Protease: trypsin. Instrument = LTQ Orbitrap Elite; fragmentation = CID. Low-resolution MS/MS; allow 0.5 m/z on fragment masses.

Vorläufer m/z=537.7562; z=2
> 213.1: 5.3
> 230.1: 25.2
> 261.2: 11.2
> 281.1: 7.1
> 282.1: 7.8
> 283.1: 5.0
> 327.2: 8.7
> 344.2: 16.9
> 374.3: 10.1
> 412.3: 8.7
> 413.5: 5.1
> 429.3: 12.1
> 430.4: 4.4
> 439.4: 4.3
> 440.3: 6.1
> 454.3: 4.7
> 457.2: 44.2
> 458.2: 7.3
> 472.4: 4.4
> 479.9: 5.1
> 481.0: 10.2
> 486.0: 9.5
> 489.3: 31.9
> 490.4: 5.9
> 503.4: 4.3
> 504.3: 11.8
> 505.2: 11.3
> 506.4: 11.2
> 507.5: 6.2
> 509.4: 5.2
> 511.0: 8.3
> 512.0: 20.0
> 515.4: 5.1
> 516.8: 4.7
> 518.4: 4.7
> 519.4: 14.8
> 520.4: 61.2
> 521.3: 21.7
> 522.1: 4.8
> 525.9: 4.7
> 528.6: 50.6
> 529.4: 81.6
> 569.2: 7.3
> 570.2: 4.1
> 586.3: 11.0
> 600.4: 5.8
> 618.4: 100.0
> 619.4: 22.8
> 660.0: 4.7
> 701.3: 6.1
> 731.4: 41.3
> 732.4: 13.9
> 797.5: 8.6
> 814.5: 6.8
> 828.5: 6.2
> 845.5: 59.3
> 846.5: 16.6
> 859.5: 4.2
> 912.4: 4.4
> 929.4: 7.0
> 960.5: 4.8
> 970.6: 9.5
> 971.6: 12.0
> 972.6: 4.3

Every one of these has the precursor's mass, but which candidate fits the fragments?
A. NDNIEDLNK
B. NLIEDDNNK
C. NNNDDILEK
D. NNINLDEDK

NDNIEDLNK, candidate A.

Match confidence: almost certain, 99%
Peak assignments:
618.4 y5
845.5 y7
528.6 parent-H2O^2+
457.2 b4
731.4 y6
489.3 y4
230.1 b2
619.4 y5 isotope
344.2 b3
846.5 y7 isotope
732.4 y6 isotope
429.3 a4
261.2 y2
586.3 b5
481.0 y8^2+
374.3 y3
327.2 b3-NH3
797.5 b7-NH3
458.2 b4 isotope
569.2 b5-NH3
814.5 b7
828.5 y7-NH3
440.3 b4-NH3
701.3 b6
490.4 y4 isotope
600.4 y5-H2O
213.1 b2-NH3
960.5 y8
439.4 b4-H2O